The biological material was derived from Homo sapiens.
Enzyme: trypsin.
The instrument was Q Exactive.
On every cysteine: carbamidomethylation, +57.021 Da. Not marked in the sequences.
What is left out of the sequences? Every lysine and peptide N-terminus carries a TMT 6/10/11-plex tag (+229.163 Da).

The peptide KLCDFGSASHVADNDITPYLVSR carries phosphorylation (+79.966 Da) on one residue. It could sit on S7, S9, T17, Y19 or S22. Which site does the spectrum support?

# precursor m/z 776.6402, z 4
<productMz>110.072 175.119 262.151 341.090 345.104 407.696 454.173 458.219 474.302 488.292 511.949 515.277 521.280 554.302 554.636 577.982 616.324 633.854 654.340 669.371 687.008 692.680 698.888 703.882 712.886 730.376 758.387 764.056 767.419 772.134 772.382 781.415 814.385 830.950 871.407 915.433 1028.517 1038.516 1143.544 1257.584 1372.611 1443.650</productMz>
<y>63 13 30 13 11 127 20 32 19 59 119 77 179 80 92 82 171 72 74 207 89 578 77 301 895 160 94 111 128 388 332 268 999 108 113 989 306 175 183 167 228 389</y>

What is seen for y6++ at 407.696, b17+++ at 764.056 and y6 at 814.385 fits Y19 and does not fit T17. The signal assigned to y2 at 262.151 and y4 at 474.302 is compatible with Y19 and not with S22. Supporting ion data: b9++ at 712.886, y6 at 814.385 and y7 at 915.433. Fit: Y19, not S9. Y19 is the modified position, so the peptide reads KLCDFGSASHVADNDITPY[Phospho]LVSR.

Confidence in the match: firm
Fragment matches: 814.385: y6 | 915.433: y7 | 712.886: b9++ | 692.680: b15+++ | 1443.650: y12 | 772.134: prec-H2O++++ | 772.382: prec-NH3++++ | 1028.517: y8 | 703.882: b9-H2O++ | 781.415: b10++ | 1372.611: y11 | 669.371: b8++ | 1143.544: y9 | 521.280: b10+++ | 1038.516: b15++ | 616.324: b13+++ | 1257.584: y10 | 730.376: b16+++ | 407.696: y6++ | 764.056: b17+++ | 830.950: b11++ | 554.636: b11+++ isotope | 577.982: b12+++ | 554.302: b11+++ | 654.340: b14+++ | 633.854: b7++ | 110.072: immonium H | 488.292: b4++ | 458.219: y7++ | 262.151: y2 | 454.173: PY[Phospho]L internal | 474.302: y4 | 341.090: PY[Phospho] internal | 175.119: y1 | 345.104: DND internal